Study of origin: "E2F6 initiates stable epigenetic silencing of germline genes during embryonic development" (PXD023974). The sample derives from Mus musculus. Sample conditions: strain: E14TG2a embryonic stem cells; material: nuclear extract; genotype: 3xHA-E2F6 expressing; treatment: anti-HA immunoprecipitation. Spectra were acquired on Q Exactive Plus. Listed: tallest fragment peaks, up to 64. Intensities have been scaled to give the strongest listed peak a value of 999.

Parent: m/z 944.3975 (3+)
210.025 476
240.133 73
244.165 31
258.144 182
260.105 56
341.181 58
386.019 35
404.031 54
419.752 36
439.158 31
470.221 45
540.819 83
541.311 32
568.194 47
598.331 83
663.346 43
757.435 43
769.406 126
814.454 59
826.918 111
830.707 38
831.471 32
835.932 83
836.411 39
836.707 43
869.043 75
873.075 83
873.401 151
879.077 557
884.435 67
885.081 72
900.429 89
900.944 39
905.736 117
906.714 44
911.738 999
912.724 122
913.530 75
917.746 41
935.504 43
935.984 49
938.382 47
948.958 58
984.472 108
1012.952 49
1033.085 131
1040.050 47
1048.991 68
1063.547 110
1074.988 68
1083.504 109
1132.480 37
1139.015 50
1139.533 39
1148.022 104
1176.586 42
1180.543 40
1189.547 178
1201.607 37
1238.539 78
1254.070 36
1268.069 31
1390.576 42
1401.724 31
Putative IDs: {"KET[+79.9663]ES[+79.9663]EAEDDNLDDLERHLREK": "99%"}
Molecular formula: C108H177N33O52P2
Share of listed intensity explained: 42%
Bond coverage: 12 of 21
Precursor neutral mass: 2830.171 Da
Residues the ladder does not order: K1-E2, N11-D13, L15-E16, R17-K22
Assignments:
  240.13 b2-18
  258.14 b2
  341.18 b3-98
  419.75 y6^2
  439.16 b3
  470.22 b4-98
  540.82 y8^2
  541.31 y8^2 isotope
  568.19 b4
  598.33 y9^2
  769.41 y12^2
  826.92 y13^2
  884.44 y14^2
  911.74 p-98^3
  938.38 p-18^3
  948.96 y15^2
  984.47 y16^2
  1048.99 y17^2
  1083.50 y18-98^2
  1132.48 y18^2
  1148.02 y19-98^2
  1238.54 y20-98^2